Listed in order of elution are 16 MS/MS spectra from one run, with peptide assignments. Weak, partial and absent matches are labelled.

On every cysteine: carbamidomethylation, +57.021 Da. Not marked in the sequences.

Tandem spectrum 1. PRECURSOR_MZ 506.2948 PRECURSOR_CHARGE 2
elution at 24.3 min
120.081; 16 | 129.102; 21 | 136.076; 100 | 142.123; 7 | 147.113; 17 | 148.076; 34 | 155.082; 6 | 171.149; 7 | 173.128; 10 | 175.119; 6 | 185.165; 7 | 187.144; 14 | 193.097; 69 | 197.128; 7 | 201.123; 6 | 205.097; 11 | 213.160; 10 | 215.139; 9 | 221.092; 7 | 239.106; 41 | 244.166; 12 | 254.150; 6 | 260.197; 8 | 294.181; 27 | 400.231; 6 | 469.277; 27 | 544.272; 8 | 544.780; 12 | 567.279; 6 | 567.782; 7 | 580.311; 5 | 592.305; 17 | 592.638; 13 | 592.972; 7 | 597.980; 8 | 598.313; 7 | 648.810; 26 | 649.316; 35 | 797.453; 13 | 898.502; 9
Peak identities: 147.113 -> y1+, 244.166 -> y2+, 469.277 -> y5+, 797.453 -> y8+, 898.502 -> y9+, 215.139 -> b2+, 129.102 -> y1-H2O+, 580.311 -> y6-NH3+, 197.128 -> b2-H2O+, 187.144 -> a2+
Best candidate: ITSIQPGAPK [99%]
Mods: none
Monoisotopic mass: 1010.5760 Da
Precursor error: -1.0 ppm
Protein's organism: Homo sapiens

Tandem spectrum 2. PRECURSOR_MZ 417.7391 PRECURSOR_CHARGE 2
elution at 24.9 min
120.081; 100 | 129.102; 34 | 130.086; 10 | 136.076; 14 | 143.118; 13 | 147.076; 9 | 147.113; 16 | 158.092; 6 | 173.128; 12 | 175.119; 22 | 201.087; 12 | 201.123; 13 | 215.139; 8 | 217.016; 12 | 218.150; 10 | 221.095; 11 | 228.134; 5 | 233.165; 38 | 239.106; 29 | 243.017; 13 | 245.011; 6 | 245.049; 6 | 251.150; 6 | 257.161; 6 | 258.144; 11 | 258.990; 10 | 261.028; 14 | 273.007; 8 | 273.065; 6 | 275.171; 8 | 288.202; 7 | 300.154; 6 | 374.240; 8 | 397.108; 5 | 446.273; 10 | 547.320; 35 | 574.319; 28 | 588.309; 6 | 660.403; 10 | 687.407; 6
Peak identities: 147.113 -> y1+, 275.171 -> y2+, 374.240 -> y3+, 574.319 -> y5+, 687.407 -> y6+, 129.102 -> y1-H2O+, 130.086 -> y1-NH3+, 257.161 -> y2-H2O+, 258.144 -> y2-NH3+, 233.165 -> a2+, 300.154 -> internal AEV, 120.081 -> imm F
Best candidate: FIAEVQK [90%]
Mods: none
Monoisotopic mass: 833.4647 Da
Precursor error: -1.3 ppm

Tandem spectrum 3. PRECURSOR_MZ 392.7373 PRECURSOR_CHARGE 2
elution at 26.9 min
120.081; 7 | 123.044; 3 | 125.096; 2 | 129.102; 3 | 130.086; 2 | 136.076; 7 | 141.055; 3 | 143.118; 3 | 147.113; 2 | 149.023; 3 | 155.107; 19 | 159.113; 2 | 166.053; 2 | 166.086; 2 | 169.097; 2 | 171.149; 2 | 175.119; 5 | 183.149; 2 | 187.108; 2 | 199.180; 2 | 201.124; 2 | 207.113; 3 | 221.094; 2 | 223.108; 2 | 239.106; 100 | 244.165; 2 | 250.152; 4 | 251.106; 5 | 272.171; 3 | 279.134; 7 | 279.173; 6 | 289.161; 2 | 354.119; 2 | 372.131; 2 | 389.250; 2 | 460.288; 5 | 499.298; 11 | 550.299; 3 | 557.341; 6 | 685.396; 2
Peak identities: 175.119 -> y1+, 289.161 -> y3+, 499.298 -> y5+, 250.152 -> y5++, 685.396 -> y7+, 187.108 -> b2+, 169.097 -> b2-H2O+, 159.113 -> a2+
Best candidate: VSVPLGGR [60%]

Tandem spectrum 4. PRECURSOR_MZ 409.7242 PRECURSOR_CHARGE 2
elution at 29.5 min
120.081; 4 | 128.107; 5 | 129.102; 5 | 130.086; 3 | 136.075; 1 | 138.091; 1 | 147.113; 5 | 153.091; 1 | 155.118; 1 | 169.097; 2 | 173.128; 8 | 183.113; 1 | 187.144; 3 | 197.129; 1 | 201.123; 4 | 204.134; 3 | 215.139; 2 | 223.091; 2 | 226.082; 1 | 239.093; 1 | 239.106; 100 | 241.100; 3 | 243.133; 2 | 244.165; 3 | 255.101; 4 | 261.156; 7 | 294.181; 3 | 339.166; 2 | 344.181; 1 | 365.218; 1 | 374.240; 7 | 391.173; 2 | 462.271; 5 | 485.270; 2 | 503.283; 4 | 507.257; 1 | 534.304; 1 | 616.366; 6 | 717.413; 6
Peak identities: 147.113 -> y1+, 294.181 -> y2+, 365.218 -> y3+, 462.271 -> y4+, 129.102 -> y1-H2O+, 130.086 -> y1-NH3+, 226.082 -> b2-H2O+, 339.166 -> b3-H2O+, 507.257 -> b5-H2O+, 120.081 -> imm F
Best candidate: QDIPAFK [80%]

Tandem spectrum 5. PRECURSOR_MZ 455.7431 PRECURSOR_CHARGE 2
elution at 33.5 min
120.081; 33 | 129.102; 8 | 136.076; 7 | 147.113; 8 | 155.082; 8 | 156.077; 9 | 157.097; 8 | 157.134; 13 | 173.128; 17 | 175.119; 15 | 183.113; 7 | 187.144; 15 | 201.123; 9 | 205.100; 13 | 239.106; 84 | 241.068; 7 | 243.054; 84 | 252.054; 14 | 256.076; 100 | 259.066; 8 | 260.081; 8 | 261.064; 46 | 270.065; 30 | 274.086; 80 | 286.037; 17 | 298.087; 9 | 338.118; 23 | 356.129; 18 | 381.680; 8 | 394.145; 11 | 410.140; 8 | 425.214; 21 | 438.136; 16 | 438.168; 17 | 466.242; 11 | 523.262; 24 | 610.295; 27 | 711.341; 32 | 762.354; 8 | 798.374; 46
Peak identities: 156.077 -> y1+, 425.214 -> y4+, 157.134 -> a2+, 120.081 -> imm F
Best candidate: LAGPFPATH [40%]

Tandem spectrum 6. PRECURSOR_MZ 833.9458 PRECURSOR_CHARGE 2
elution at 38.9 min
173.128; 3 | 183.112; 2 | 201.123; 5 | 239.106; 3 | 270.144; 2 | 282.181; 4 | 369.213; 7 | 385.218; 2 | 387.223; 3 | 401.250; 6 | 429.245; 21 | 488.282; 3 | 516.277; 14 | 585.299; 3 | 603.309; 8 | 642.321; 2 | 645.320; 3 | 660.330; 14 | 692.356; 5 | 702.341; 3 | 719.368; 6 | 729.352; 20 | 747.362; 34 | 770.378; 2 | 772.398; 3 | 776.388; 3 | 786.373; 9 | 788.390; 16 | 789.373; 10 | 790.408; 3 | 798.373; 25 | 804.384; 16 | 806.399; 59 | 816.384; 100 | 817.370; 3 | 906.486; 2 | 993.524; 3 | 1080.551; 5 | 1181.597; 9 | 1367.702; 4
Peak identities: 692.356 -> y7+, 906.486 -> y9+, 993.524 -> y10+, 1080.551 -> y11+, 1181.597 -> y12+, 1367.702 -> y14+, 201.123 -> b2+, 387.223 -> b4+, 183.112 -> b2-H2O+, 282.181 -> b3-H2O+, 369.213 -> b4-H2O+, 173.128 -> a2+
Best candidate: VTVSVTSSTISSNVASK [90%]
Mods: none
Monoisotopic mass: 1665.8785 Da
Precursor error: -0.9 ppm
Protein's organism: Homo sapiens

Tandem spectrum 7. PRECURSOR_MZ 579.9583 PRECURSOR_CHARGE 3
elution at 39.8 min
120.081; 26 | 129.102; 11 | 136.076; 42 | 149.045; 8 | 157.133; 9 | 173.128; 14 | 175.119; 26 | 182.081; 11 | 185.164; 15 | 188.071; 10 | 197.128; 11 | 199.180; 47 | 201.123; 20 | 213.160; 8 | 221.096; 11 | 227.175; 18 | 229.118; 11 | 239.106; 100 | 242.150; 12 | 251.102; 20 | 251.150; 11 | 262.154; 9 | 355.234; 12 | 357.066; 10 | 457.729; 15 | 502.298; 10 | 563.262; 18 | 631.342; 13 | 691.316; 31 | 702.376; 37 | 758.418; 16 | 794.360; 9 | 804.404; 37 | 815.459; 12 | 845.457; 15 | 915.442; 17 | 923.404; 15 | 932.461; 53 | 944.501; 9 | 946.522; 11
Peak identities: 175.119 -> y1+, 502.298 -> y4+, 631.342 -> y5+, 702.376 -> y6+, 815.459 -> y7+, 944.501 -> y8+, 251.150 -> b2+, 794.360 -> b7+, 923.404 -> b8+
Best candidate: HLPTGCQEIAEVEVR [99%]
Mods: only the fixed ones
Monoisotopic mass: 1736.8516 Da
Precursor error: +0.9 ppm
Protein's organism: Homo sapiens

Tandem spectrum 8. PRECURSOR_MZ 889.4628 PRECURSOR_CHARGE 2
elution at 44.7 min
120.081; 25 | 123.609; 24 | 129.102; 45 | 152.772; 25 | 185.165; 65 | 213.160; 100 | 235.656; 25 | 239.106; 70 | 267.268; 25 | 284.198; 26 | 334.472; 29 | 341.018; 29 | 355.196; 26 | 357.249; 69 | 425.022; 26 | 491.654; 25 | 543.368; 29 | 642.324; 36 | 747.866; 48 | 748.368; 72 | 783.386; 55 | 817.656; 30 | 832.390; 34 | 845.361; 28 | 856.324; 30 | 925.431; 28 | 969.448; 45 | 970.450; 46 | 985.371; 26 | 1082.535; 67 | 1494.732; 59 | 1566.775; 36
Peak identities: 357.249 -> y3+, 832.390 -> y7+, 969.448 -> y8+, 1082.535 -> y9+, 1494.732 -> y13+, 747.866 -> y13++, 783.386 -> y14++, 213.160 -> b2+, 284.198 -> b3+, 129.102 -> y1-H2O+, 185.165 -> a2+, 748.368 -> y13++ isotope, 970.450 -> y8+ isotope
Best candidate: IVAPDTVIHCEGEPIK [90%]
Mods: only the fixed ones
Monoisotopic mass: 1776.9080 Da
Precursor error: +1.7 ppm
Protein's organism: Homo sapiens

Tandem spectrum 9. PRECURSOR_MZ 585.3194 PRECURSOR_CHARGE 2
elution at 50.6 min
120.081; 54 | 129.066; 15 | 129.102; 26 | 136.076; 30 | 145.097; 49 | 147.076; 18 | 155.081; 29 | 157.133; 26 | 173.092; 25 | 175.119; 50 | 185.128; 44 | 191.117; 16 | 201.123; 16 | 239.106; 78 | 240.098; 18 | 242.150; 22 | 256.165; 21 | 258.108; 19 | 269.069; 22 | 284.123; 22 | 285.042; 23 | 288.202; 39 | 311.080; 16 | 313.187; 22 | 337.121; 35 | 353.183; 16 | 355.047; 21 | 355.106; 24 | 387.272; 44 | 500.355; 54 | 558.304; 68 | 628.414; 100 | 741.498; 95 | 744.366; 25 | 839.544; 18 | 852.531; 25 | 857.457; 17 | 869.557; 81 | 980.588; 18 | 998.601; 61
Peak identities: 558.304 -> y4+, 744.366 -> y6+, 857.457 -> y7+, 185.128 -> b2+, 313.187 -> b3+, 129.102 -> y1-H2O+, 157.133 -> a2+
Best candidate: LAQLADPWQK [75%]

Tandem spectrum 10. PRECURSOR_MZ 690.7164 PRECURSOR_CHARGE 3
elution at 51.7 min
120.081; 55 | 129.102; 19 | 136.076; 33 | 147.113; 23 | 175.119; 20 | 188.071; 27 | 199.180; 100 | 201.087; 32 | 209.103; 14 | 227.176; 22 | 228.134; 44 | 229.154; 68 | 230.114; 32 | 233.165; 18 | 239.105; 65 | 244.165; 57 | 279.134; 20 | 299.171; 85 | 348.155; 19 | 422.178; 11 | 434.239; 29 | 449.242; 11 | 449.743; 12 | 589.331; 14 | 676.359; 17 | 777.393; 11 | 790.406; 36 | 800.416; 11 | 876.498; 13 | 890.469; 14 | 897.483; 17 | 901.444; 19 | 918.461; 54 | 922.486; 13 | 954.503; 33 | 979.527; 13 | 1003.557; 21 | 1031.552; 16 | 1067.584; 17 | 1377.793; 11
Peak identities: 147.113 -> y1+, 244.165 -> y2+, 897.483 -> y8+, 449.242 -> y8++, 954.503 -> y9+, 1067.584 -> y10+, 922.486 -> y17++, 227.176 -> b2+, 1003.557 -> b9+, 129.102 -> y1-H2O+, 199.180 -> a2+, 449.743 -> y8++ isotope
Best candidate: LIESNHPIVLGPNNTNLPK [90%]
Mods: none
Monoisotopic mass: 2069.1269 Da
Precursor error: +0.2 ppm
Protein's organism: Homo sapiens

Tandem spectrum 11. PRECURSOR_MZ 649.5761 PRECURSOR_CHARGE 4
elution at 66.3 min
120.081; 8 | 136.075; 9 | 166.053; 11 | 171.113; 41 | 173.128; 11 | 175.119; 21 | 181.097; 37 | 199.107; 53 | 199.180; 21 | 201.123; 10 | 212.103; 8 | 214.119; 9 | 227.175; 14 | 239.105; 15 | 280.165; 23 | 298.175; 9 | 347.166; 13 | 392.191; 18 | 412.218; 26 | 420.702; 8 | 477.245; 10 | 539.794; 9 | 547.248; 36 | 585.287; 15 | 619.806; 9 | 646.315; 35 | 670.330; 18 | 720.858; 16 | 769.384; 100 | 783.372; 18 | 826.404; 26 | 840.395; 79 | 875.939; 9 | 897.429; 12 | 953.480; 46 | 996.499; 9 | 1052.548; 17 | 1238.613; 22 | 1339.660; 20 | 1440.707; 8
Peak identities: no ion series assigned
Best candidate: no reliable match

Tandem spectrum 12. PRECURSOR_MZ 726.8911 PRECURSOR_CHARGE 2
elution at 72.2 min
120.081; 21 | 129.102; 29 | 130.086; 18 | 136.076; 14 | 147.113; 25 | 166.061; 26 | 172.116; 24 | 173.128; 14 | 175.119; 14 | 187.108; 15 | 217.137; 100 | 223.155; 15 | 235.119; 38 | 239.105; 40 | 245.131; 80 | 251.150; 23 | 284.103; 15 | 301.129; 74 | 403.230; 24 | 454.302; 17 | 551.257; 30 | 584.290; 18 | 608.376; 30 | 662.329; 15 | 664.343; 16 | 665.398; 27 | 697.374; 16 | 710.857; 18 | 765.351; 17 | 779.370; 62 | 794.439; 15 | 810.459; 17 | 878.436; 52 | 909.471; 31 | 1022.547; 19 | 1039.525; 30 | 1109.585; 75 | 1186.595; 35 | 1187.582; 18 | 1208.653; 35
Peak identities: 147.113 -> y1+, 454.302 -> y4+, 608.376 -> y6+, 665.398 -> y7+, 794.439 -> y8+, 909.471 -> y9+, 1022.547 -> y10+, 1109.585 -> y11+, 1208.653 -> y12+, 245.131 -> b2+, 129.102 -> y1-H2O+, 130.086 -> y1-NH3+, 217.137 -> a2+
Best candidate: MLVSLDEGPGPPIK [99%]
Mods: none
Monoisotopic mass: 1451.7694 Da
Precursor error: -1.2 ppm

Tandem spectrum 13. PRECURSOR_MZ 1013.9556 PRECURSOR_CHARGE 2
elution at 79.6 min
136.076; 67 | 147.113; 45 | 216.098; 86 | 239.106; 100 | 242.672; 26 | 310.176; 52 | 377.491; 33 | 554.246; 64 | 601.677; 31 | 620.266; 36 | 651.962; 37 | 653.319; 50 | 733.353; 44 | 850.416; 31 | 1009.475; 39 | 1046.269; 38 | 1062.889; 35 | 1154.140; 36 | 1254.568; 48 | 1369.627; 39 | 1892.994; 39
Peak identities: 147.113 -> y1+, 310.176 -> y2+, 554.246 -> y4+, 653.319 -> y5+, 1009.475 -> y8+, 1254.568 -> y10+, 216.098 -> b2+, 136.076 -> imm Y
Best candidate: SQNSELNNMQDLVEDYK [90%]
Mods: none
Monoisotopic mass: 2025.8949 Da
Precursor error: +0.8 ppm
Protein's organism: Homo sapiens

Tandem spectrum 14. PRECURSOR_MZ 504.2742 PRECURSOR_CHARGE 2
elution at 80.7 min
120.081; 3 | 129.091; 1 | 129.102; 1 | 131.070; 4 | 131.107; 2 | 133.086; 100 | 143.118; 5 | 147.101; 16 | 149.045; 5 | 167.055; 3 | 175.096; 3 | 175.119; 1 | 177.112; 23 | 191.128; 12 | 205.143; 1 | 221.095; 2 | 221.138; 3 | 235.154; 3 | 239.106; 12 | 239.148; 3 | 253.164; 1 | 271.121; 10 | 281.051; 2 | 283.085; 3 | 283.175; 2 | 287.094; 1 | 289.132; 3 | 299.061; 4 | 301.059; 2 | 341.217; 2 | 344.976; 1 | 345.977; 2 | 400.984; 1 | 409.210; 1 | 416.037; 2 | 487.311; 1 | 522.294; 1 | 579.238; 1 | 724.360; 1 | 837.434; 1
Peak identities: 409.210 -> y3+, 522.294 -> y4+, 724.360 -> y6+, 837.434 -> y7+, 129.102 -> y1-H2O+, 143.118 -> a2+, 120.081 -> imm F
Best candidate: GIISDIFDK [75%]

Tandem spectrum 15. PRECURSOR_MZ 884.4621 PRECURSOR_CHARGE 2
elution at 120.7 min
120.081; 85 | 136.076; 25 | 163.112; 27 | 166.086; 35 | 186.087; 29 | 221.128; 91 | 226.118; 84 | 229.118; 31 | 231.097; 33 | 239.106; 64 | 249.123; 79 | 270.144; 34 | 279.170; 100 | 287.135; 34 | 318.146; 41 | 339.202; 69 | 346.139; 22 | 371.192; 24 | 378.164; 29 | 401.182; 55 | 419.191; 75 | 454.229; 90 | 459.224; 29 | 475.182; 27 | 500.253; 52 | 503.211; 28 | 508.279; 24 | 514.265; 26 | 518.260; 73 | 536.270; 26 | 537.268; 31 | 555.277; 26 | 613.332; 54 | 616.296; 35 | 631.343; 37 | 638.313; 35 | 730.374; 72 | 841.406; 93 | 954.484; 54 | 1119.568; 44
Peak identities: 166.086 -> y1+, 279.170 -> y2+, 1119.568 -> y10+, 249.123 -> b2+, 536.270 -> b5+, 318.146 -> b3-H2O+, 419.191 -> b4-H2O+, 518.260 -> b5-H2O+, 631.343 -> b6-H2O+, 221.128 -> a2+, 508.279 -> a5+, 287.135 -> internal TGQ, 339.202 -> internal LPQ, 454.229 -> internal PQID, 555.277 -> internal PQIDT, 120.081 -> imm F
Best candidate: TFSTVLPQIDTTGQLF [90%]
Mods: none
Monoisotopic mass: 1766.9091 Da
Precursor error: +0.3 ppm
Protein's organism: Homo sapiens

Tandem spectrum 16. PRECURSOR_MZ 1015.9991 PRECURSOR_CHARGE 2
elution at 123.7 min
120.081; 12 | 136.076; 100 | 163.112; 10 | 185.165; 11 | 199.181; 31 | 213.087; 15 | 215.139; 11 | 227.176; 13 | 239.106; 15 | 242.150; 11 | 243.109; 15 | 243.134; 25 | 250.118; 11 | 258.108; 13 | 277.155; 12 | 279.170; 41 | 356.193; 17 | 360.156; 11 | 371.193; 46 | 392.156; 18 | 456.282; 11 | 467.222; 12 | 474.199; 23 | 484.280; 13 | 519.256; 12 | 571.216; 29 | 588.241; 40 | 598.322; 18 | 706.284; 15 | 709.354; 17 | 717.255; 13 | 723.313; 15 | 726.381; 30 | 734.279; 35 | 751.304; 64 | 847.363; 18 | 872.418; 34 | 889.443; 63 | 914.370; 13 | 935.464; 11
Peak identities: 279.170 -> y2+, 243.134 -> b2+, 371.193 -> b3+, 484.280 -> b4+, 598.322 -> b5+, 726.381 -> b6+, 889.443 -> b7+, 709.354 -> b6-NH3+, 872.418 -> b7-NH3+, 215.139 -> a2+, 456.282 -> a4+, 199.181 -> internal LI-CO, 213.087 -> internal PD, 227.176 -> internal LI, 242.150 -> internal QL, 243.109 -> internal NQ, 258.108 -> internal EQ, 277.155 -> internal YL, 356.193 -> internal QLN, 360.156 -> internal PDF, 392.156 -> internal NNY, 474.199 -> internal PDFN, 519.256 -> internal LNQY, 588.241 -> internal PDFNN, 751.304 -> internal PDFNNY, 120.081 -> imm F, 136.076 -> imm Y
Best candidate: LEQLNQYPDFNNYLIF [90%]
Mods: none
Monoisotopic mass: 2029.9785 Da
Precursor error: +2.5 ppm
Protein's organism: Homo sapiens

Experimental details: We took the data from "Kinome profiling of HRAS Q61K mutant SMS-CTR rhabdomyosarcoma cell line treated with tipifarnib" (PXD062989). Material from Homo sapiens was analysed. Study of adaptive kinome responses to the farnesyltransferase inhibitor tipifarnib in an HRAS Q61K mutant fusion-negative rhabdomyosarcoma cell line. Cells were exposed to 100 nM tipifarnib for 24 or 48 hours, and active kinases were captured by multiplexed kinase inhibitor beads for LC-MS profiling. Sample conditions: strain: SMS-CTR; material: rhabdomyosarcoma cell line; genotype: HRAS Q61K mutant; extract: multiplexed kinase inhibitor bead enrichment. The peptides come from proteins digested with trypsin. The spectra come from Q Exactive HF, and fragmentation was by HCD.